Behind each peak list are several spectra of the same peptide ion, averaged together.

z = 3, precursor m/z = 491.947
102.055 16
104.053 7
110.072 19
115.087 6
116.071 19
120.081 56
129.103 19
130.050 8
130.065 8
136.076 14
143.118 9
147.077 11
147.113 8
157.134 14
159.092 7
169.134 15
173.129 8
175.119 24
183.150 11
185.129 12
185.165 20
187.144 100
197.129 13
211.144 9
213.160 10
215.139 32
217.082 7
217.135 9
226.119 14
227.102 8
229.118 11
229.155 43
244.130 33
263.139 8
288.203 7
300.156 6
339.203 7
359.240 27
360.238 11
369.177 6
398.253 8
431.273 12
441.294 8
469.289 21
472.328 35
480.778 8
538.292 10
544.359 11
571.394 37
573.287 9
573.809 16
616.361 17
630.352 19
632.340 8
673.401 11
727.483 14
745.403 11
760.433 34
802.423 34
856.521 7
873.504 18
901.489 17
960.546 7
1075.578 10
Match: TLLADSLSELAGRK
Estimated probability: 0.99
Other contenders: n/a
PTMs: none
Chemical formula: C63H112N18O22
Backbone bonds with an ion: 10 of 13
From protein: UvrABC system protein C (uvrC, P0A8G0)
Location: 327-340
Order taken from the database: T1-L2, S6-L7, G12-R13
Matched peaks: {"immonium E": 102.055, "y1-H2O+": 129.103, "y1+": 147.113, "a2+": 187.144, "b2-H2O+": 197.129, "b2+": 215.139, "LAD internal": 300.156, "y3+": 360.238, "LAGR internal": 398.253, "y4+": 431.273, "y9++": 480.778, "y10++": 538.292, "y5+": 544.359, "y11++": 573.809, "y12++": 630.352, "y6+": 673.401, "y7+": 760.433, "y9+": 960.546, "y10+": 1075.578}

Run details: The sample was prepared from Escherichia coli. These are HCD spectra.